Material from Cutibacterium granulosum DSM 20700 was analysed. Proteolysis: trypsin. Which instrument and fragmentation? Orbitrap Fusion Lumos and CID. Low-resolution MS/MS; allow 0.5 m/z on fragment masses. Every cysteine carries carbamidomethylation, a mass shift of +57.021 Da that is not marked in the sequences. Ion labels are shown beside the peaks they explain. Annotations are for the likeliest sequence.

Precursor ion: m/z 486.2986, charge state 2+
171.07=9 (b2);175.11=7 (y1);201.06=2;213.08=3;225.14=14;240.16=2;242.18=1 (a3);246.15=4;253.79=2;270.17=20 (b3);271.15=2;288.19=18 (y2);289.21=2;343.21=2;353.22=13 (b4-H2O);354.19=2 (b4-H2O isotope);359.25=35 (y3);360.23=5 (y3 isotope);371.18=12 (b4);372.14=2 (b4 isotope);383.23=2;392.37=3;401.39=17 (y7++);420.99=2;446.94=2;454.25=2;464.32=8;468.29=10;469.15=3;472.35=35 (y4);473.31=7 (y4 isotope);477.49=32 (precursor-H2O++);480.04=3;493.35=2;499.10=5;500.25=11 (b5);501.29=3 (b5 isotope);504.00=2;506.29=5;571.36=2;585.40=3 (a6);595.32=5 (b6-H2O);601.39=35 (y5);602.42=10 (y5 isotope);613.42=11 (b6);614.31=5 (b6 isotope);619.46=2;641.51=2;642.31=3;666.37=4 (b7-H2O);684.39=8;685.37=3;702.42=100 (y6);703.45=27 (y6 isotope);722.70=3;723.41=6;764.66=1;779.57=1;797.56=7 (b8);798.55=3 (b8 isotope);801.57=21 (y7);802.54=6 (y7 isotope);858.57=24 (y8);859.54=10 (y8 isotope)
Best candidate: IGVTELALR (prob. 0.99)
Mods: none; Molecular formula: C43H78N12O13; Calculated monoisotopic mass: 970.5811 Da; Error: +1.6 ppm; Explained intensity: 81%; Source protein: Oxaloacetate decarboxylase (H641_04583, U1FCV3); Residues: 6-14; Taxon: Cutibacterium granulosum; Neutral mass: 970.583 Da